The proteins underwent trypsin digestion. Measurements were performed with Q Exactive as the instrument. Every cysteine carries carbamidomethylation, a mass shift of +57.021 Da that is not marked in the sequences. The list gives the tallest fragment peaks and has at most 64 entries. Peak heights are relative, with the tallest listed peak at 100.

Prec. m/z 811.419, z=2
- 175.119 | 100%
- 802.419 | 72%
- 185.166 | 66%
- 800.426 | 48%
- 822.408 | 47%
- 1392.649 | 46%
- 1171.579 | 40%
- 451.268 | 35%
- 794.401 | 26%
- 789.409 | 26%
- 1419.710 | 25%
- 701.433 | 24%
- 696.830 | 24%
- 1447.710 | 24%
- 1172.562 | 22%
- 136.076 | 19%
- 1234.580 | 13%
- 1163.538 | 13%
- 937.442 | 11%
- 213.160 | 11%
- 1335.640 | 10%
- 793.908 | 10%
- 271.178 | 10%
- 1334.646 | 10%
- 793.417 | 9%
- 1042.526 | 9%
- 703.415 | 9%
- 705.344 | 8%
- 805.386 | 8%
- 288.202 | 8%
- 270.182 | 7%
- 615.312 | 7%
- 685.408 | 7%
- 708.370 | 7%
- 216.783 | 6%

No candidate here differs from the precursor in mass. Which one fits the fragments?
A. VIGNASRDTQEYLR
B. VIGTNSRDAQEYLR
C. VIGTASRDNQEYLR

VIGTASRDNQEYLR, listed as C. Totals of matched b and y ions: 11 for A, 11 for B and 15 for C.

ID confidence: firm
Identified fragments:
175.119  y(1)
802.419  precursor-H2O^2
185.166  a(2)
800.426  b(8)
822.408  y(6)
1392.649  y(12)-NH3
1171.579  b(11)
451.268  y(3)
696.830  y(12)-NH3^2
1447.710  b(13)
136.076  imm. Y
1234.580  y(10)-NH3
1163.538  y(9)-NH3
937.442  y(7)
213.160  b(2)
1335.640  y(11)-NH3
271.178  y(2)-NH3
1334.646  b(12)
1042.526  b(10)
705.344  y(12)^2
805.386  y(6)-NH3
288.202  y(2)
270.182  b(3)
685.408  b(7)
708.370  y(5)